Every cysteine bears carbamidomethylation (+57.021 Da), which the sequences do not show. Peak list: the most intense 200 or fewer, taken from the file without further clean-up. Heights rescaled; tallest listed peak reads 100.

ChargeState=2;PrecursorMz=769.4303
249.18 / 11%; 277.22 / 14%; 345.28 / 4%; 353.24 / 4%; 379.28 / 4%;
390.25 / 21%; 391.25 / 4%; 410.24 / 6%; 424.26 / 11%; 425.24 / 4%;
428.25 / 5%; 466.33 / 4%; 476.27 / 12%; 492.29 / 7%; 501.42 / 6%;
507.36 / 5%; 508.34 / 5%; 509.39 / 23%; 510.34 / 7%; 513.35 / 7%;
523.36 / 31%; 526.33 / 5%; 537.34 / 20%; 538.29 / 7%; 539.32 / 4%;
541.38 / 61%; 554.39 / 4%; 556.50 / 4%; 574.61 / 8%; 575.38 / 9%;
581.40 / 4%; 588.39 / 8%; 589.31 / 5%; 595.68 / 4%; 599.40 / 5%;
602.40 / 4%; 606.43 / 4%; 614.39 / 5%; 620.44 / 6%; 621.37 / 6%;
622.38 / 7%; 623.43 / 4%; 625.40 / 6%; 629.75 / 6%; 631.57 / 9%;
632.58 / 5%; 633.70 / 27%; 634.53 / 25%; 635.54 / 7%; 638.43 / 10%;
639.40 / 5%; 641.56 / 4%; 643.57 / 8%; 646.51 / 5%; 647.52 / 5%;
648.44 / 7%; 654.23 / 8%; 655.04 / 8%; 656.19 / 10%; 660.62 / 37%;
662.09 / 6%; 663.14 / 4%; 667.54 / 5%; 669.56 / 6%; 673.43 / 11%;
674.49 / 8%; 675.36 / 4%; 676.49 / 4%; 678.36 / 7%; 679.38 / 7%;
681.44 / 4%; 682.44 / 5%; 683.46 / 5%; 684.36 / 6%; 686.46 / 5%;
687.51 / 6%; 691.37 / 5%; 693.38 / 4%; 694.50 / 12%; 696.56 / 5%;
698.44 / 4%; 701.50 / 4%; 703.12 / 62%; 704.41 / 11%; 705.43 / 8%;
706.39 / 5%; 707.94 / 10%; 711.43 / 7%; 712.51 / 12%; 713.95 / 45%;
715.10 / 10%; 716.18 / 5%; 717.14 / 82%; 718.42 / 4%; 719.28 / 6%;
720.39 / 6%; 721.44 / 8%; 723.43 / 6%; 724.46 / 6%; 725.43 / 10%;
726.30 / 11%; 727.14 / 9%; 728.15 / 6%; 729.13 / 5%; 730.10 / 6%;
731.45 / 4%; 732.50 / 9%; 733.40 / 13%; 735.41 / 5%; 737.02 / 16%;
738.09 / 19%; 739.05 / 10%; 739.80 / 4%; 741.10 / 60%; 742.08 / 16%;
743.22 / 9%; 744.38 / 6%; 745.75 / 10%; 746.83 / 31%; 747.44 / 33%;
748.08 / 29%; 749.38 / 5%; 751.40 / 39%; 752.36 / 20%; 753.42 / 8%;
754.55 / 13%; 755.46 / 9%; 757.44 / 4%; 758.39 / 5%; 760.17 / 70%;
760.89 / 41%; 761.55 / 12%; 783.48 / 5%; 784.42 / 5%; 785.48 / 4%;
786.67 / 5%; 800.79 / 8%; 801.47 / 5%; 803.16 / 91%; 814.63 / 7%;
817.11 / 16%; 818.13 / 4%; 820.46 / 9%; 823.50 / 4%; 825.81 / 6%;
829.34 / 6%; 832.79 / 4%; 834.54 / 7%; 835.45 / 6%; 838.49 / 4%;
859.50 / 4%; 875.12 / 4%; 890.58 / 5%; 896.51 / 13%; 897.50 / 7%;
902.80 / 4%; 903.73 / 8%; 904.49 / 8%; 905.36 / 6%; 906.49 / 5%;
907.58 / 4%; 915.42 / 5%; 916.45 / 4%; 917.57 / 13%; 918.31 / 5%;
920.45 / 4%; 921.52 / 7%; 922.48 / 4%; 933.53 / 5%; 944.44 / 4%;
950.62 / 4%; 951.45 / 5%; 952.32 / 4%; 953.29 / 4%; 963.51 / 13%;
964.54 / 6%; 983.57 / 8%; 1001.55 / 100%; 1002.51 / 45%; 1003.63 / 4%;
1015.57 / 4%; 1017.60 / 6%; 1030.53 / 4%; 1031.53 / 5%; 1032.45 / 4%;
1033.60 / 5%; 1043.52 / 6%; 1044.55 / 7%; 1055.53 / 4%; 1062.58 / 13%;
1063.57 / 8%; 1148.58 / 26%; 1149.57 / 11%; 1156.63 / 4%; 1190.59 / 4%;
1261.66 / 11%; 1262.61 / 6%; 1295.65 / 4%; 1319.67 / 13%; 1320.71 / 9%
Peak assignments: y(9) (1001.55), b(12)²⁺ (717.14), precursor-H2O²⁺ (760.17), y(9) M+1 (1002.51), b(11)²⁺ (660.62), y(10) (1148.58), a(4) (509.39), b(3) (390.25), b(4) (537.34), b(2) (277.22), b(8) (963.51), b(11) (1319.67), b(9) (1062.58), y(4) (476.27), y(6) (704.41), a(2) (249.18), y(10) M+1 (1149.57), y(11) (1261.66), y(11)²⁺ (631.57), y(5) (575.38), b(11) M+1 (1320.71), y(9)-H2O (983.57), b(9) M+1 (1063.57), b(6) (721.44), b(7) (834.54), b(9)-H2O (1044.55), b(4) M+1 (538.29), y(11) M+1 (1262.61), b(8) M+1 (964.54), b(10) (1190.59), b(3) M+1 (391.25)
Potential peptides:
1. YLLFPSLEVKELS	0.99
Molecular formula: C74H116N14O21
Theoretical neutral mass: 1536.8439 Da
Precursor mass error: +1.4 ppm
Matched intensity: 28%
Bonds covered: 10 of 12
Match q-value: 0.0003
Observed mass: 1536.846 Da
Order not fixed by the main ion series: Y1-L2, P5-S6

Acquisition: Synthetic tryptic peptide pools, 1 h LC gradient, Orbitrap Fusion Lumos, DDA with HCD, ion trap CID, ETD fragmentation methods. Recorded for this sample: run type: standard; material: synthetic tryptic peptide pool. Fragmentation by CID. Fragments were measured at unit resolution, so match them within 0.5 m/z. Origin: chemical peptide synthesis.